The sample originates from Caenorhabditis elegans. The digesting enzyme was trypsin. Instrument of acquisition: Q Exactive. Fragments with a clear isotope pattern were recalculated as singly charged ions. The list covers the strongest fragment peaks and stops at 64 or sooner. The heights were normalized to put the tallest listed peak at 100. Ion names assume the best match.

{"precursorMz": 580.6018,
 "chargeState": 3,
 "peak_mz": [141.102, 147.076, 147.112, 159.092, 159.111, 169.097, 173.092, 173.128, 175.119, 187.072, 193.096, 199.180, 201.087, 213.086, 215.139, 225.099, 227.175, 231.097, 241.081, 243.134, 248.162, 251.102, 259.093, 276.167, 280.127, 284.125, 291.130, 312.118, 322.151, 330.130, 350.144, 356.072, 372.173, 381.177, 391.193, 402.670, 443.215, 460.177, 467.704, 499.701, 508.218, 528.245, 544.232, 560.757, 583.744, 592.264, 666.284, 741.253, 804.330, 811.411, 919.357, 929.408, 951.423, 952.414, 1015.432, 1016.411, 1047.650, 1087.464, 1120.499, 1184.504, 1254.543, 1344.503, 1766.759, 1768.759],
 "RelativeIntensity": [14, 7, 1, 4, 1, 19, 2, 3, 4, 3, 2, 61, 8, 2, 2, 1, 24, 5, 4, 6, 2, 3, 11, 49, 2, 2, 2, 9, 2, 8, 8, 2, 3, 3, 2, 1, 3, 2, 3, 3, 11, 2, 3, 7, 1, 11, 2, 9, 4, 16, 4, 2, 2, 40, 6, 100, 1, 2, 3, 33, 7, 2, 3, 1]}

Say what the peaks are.
y1	175.119
y2	276.167
y3	391.193
y4	528.245
y6	804.330
y6²⁺	402.670
y7	919.357
y7²⁺	460.177
y8	1016.411
y9²⁺	544.232
y10	1184.504
b2	227.175
y8-CH4SO	952.414
y8-H2O²⁺	499.701
y10-CH4SO	1120.499
y10-H2O²⁺	583.744
a2	199.180
AP-CO internal	141.102
AP internal	169.097
EA-CO internal	173.092
EA internal	201.087
PN(deam) internal	213.086
IE-CO internal	215.139
EE-CO internal	231.097
EE-H2O internal	241.081
IE internal	243.134
EE internal	259.093
APN(deam) internal	284.125
EEA-H2O internal	312.118
EEA internal	330.130
PAPN(deam) internal	381.177
IEEA internal	443.215
PN(deam)M(ox)EHD internal	741.253

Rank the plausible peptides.
1. IIEEAPAPN(deam)M(ox)EHDTR	confident

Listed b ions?
b2.

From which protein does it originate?
Methylcrotonoyl-CoA carboxylase subunit alpha, mitochondrial (mccc-1, O45430), residues 255 to 269.

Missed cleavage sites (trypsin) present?
Count: 0.

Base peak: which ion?
m/z 1016.411 is y8: the last 8 residues (PNMEHDTR), charge 1+.